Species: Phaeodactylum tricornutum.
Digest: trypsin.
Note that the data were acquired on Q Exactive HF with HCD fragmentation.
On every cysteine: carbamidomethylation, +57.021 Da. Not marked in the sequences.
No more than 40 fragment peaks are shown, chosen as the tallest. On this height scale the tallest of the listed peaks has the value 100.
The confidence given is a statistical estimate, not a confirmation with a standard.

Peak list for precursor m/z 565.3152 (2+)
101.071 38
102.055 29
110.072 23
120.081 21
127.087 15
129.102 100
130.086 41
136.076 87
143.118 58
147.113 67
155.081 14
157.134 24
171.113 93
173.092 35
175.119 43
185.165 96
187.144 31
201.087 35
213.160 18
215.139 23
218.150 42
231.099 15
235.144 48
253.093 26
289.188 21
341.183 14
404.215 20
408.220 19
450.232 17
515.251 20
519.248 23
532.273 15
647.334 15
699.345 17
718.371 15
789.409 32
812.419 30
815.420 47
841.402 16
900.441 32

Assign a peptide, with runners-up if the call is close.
{"IVQGSLQDAAK": "99%"}

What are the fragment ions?
* 101.07 = Imm-Q
* 129.10 = y1-H2O
* 130.09 = y1-NH3
* 147.11 = y1
* 185.17 = a2
* 213.16 = b2
* 218.15 = y2
* 289.19 = y3
* 404.22 = y4
* 450.23 = y9-H2O++
* 515.25 = y5-NH3
* 532.27 = y5
* 789.41 = y8
* 900.44 = y9-NH3

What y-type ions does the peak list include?
y1, y2, y3, y4, y5 and y8.

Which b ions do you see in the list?
b2.

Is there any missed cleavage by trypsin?
Missed sites: 0.